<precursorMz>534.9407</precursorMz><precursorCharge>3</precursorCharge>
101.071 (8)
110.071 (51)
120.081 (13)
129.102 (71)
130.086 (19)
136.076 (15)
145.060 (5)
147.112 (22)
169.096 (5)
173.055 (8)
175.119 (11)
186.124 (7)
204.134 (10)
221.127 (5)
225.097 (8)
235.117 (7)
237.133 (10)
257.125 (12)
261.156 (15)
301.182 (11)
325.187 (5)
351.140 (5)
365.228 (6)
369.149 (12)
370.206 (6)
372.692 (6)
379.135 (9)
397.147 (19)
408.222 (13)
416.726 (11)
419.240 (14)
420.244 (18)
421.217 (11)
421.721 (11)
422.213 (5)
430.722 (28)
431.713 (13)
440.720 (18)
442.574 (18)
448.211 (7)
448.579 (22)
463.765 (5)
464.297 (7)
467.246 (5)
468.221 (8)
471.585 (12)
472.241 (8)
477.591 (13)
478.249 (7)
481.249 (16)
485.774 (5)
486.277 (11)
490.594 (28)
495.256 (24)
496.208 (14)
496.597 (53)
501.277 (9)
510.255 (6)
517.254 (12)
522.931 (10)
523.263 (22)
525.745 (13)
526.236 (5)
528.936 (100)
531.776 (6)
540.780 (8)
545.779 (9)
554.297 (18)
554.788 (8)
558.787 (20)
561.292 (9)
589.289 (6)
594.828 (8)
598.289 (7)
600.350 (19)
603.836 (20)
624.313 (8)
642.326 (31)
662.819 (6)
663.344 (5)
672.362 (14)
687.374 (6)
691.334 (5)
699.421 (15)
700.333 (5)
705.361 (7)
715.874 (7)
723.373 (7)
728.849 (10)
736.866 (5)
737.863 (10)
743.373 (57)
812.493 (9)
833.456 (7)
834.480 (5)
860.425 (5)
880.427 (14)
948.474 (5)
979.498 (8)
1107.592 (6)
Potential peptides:
* DGSHVKVHTFSFGGK (confidence 99%)
Chemical formula: C72H107N21O21; Error: +3.3 ppm; Matched intensity: 67%; Bond coverage: 14 of 14; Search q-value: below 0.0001; From protein: FeS assembly protein SufD (Celly_1515, F0R9K7); Residues: 266-280; Residues whose order the peaks leave open: none
Explained peaks: 110.071: immonium H | 120.081: immonium F | 129.102: y1-H2O | 130.086: y1-NH3 | 145.060: a2 | 147.112: y1 | 173.055: b2 | 186.124: y2-H2O | 204.134: y2 | 225.097: int SH | 237.133: int HV | 261.156: y3 | 365.228: int HVK | 369.149: a4 | 379.135: b4-H2O | 397.147: b4 | 408.222: y4 | 421.721: b8-H2O²⁺ | 422.213: b8-NH3²⁺ | 430.722: b8²⁺ | 431.713: y8-H2O²⁺ | 440.720: y8²⁺ | 448.579: y12³⁺ | 464.297: int HVKV | 468.221: a5 | 472.241: b9-H2O²⁺ | 477.591: y13³⁺ | 481.249: b9²⁺ | 495.256: y5 | 496.208: b5 | 496.597: y14³⁺ | 528.936: p-H2O³⁺ | 545.779: b10-H2O²⁺ | 554.297: y10²⁺ | 554.788: b10²⁺ | 589.289: b11-H2O²⁺ | 594.828: y11-H2O²⁺ | 598.289: b11²⁺ | 603.836: y11²⁺ | 624.313: b6 | 642.326: y6 | 662.819: b12-H2O²⁺ | 672.362: y12²⁺ | 691.334: b13-H2O²⁺ | 700.333: b13²⁺ | 705.361: b7-H2O | 715.874: y13²⁺ | 723.373: b7 | 728.849: b14²⁺ | 743.373: y7 | 860.425: b8 | 880.427: y8 | 979.498: y9 | 1107.592: y10
Probable second peptide in the scan: GAQIVVATPGR [z=2] - 175.119: y1 | 257.125: b3 | 370.206: b4 | 501.277: y5 | 812.493: y8

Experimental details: The study covers Cellulophaga lytica and Pseudosulfitobacter pseudonitzschiae. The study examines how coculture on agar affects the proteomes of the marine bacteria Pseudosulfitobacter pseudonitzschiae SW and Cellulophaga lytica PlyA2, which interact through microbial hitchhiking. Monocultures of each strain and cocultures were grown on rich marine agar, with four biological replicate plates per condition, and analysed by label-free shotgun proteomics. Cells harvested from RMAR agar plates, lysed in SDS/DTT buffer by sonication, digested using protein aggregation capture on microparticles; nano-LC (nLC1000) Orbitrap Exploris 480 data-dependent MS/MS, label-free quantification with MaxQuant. Sample details: material: cells from agar colonies; medium: RMAR agar (1.2% agar). Digested with trypsin. Fragment spectra were generated by HCD and measured on Orbitrap Exploris 480.